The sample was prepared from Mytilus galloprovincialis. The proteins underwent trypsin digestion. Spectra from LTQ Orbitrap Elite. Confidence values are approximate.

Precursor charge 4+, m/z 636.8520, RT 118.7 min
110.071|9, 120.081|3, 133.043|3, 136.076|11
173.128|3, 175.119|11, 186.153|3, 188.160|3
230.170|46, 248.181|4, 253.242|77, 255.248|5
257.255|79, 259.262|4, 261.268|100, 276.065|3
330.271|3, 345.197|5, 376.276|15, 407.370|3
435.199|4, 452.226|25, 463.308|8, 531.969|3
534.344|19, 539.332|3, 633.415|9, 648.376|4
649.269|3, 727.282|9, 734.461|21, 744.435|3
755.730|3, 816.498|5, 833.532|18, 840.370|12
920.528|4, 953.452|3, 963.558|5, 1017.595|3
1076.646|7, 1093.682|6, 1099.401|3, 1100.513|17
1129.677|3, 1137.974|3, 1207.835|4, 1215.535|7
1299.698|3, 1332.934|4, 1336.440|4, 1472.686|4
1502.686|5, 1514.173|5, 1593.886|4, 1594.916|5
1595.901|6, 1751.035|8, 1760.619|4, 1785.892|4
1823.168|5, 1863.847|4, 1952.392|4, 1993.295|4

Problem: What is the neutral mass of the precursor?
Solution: Evaluating 4 × (m/z − 1.00728) gives 2543.379 Da.

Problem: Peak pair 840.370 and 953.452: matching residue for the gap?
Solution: Delta = 113.082; match: leucine or isoleucine (L/I) (residue mass 113.084).

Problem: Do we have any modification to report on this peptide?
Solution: Yes, the peptide carries a TMT 6/10/11-plex tag on the N-terminus, a TMT 6/10/11-plex tag on K2, a TMT 6/10/11-plex tag on K6 and carbamidomethylation on C11.

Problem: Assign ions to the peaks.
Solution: 175.119 (y1), 452.226 (y3), 727.282 (y5), 840.370 (y6), 953.452 (y7), 1100.513 (y8), 345.197 (b1), 816.498 (b3), 435.199 (y3-NH3), 120.081 (immonium F), 133.043 (immonium C(cam)), 136.076 (immonium Y), 230.170 (cleaved tag)

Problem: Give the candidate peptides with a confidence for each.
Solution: [TMT6plex]-DK[TMT6plex]NVGK[TMT6plex]DFLLC[Carbamidomethyl]DYNR
Confidence: near certain

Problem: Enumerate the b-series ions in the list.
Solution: b1 and b3.